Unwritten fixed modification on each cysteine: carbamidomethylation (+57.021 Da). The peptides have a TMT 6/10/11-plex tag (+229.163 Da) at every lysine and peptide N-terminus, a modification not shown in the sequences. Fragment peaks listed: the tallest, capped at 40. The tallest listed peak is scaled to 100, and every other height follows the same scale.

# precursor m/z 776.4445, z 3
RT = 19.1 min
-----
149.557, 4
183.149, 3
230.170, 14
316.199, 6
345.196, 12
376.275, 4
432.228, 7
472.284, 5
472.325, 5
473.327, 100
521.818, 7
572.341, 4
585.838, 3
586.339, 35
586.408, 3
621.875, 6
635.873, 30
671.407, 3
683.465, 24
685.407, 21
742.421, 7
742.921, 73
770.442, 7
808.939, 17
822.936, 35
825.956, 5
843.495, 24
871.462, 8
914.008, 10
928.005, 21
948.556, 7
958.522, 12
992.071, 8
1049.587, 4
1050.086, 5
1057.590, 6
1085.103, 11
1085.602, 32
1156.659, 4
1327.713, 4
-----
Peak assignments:
m/z 376.275: y1
m/z 473.327: y2
m/z 586.408: y3
m/z 683.465: y4
m/z 843.495: y5
m/z 958.522: y6
m/z 1057.590: y7
m/z 1156.659: y8
m/z 948.556: y13(2+)
m/z 992.071: y14(2+)
m/z 345.196: b1
m/z 432.228: b2
m/z 472.284: b5(2+)
m/z 521.818: b6(2+)
m/z 586.339: b7(2+)
m/z 635.873: b8(2+)
m/z 685.407: b9(2+)
m/z 742.921: b10(2+)
m/z 822.936: b11(2+)
m/z 871.462: b12(2+)
m/z 928.005: b13(2+)
m/z 770.442: prec-18(3+)
m/z 230.170: intact tag
Best candidate: DSPGKVEVVDCPIPK
Estimated probability: 99%
PTMs: only the fixed ones
Formula: C95[13C]12H178N21[15N]3O30S
Calculated monoisotopic mass: 2326.3175 Da
Error: -2.5 ppm
Intensity explained: 78%
Bond coverage: 12 of 14
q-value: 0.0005
From protein: D-xylose 1-dehydrogenase (NADP(+), D-xylono-1,5-lactone-forming) (CTHT_0008410, G0S017)
Position in protein: 303-317
Protein's organism: Chaetomium thermophilum
Residues whose order the peaks leave open: P3-K5

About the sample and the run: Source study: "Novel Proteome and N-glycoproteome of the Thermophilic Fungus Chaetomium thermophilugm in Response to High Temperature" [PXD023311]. The biological source of the sample is Thermochaetoides thermophila. Sample conditions: strain: CGMCC 3.17990; material: mycelium; medium: CCM medium; time: 3 days growth; temperature: 30, 50 and 55 °C mixed in one TMT set; fraction: 16. The peptides come from proteins digested with trypsin. Setup: Q Exactive Plus, HCD.